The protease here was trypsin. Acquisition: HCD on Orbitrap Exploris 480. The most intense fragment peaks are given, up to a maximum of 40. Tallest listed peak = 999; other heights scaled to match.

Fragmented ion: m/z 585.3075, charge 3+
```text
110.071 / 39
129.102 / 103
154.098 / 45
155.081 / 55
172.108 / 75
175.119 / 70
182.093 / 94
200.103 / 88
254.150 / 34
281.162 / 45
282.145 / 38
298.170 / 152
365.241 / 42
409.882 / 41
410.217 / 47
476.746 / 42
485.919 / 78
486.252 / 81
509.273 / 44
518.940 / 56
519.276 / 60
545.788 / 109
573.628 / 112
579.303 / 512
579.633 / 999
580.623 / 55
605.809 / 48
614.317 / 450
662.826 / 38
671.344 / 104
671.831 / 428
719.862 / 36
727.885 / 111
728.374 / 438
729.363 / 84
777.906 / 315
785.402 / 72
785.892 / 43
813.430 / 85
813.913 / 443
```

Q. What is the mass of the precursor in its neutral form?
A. Applying (m/z − 1.00728) × 3 yields 1752.901 Da.

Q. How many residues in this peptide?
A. Number of residues: 15.

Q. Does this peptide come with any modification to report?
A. No, nothing to report.

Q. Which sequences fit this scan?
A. QAVLDHCEELARTLR, secure, 99%

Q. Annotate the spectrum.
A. Imm-H (110.071), a2 (172.108), y1 (175.119), b2-H2O (182.093), b2 (200.103), b3-H2O (281.162), b3-NH3 (282.145), y6 2+ (365.241), y12 3+ (485.919), y12 3+ 13C (486.252), b5-H2O (509.273), y13 3+ (518.940), y13 3+ 13C (519.276), y9 2+ (545.788), parent-H2O 3+ (579.303), parent-NH3 3+ (579.633), y10-NH3 2+ (605.809), y10 2+ (614.317), y11-H2O 2+ (662.826), y11 2+ (671.831), y12-NH3 2+ (719.862), y12 2+ (728.374), y13 2+ (777.906), y14 2+ (813.430)